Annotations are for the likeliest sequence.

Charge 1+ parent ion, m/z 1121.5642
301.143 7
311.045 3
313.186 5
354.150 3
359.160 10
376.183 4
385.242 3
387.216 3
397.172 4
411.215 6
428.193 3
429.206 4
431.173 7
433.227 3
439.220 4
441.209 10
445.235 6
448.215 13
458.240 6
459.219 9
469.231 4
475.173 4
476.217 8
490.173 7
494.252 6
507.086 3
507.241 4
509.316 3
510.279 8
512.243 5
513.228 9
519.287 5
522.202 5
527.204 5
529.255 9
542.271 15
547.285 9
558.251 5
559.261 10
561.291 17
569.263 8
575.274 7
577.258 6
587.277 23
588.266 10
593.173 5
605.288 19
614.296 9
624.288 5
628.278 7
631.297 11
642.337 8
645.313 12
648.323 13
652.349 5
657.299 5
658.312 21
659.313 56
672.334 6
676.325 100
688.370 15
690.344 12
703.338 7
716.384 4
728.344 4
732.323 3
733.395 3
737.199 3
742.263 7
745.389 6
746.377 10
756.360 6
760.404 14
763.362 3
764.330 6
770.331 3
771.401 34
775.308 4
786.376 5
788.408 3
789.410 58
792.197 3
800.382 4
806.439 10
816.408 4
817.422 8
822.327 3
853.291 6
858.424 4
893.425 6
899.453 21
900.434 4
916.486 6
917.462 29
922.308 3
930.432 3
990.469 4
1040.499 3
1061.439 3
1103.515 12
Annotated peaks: 676.325 is b6, 789.410 is b7, 771.401 is b7-H2O, 917.462 is b8, 587.277 is b5-H2O, 658.312 is b6-H2O, 899.453 is b8-H2O, 605.288 is b5, 648.323 is a6, 448.215 is int(FTQA), 588.266 is b5-NH3, 746.377 is y6, 459.219 is b4-H2O, 301.143 is int(TQA), 313.186 is int(QAI), 900.434 is b8-NH3, 376.183 is b3
Candidates, best first:
* EVFTQAIQW 99%
Mods: none
Molecular formula: C53H76N12O15
Monoisotopic mass: 1120.5553 Da
Matched intensity: 41%
From protein: Signal recognition particle subunit SRP72 (SRP72, O76094)
Organism: Homo sapiens
Order not fixed by the main ion series: E1-F3, T4-Q5

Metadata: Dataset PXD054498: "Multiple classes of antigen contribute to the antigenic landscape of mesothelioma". The sample is from Homo sapiens. Conditions of this sample: material: pleural effusion cells; clinical group: epithelioid malignant pleural mesothelioma; extract: HLA class I peptides (W6/32 immunoprecipitation). The experiment did not involve protease digestion of the sample. MS/MS acquired on Bruker Daltonics timsTOF series.